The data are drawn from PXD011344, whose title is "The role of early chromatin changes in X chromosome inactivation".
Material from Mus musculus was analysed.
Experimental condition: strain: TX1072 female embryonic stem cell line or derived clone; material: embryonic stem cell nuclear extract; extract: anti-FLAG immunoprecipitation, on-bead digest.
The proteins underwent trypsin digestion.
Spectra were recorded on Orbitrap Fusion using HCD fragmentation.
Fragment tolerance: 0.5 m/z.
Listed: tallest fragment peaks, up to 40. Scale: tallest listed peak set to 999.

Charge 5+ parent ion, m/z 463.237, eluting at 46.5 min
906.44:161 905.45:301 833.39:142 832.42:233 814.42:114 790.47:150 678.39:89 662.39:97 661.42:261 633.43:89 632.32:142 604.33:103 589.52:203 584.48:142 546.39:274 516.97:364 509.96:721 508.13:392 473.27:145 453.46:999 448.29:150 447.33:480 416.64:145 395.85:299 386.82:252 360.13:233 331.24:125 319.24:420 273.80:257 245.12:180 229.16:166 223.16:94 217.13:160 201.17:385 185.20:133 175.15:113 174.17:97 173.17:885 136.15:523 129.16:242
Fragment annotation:
175.15  y1
319.24  y3
447.33  y4
546.39  y5
273.80  y5²⁺
661.42  y6
331.24  y6²⁺
790.47  y7
395.85  y7²⁺
905.45  y8
453.46  y8²⁺
509.96  y9²⁺
201.17  b2
832.42  b7
473.27  b8²⁺
516.97  b9²⁺
814.42  b7-H2O
589.52  b10-H2O²⁺
173.17  a2
136.15  immonium Y
448.29  y4+i
662.39  y6+i
833.39  b7+i
906.44  y8+i
Assignment: SLLDEHHISYVIDEDVKSGR
Certainty: 99%
Modifications: none; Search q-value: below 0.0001; Residues the ladder does not order: S1-L2, L3-H7, Y10-V11, S18-G19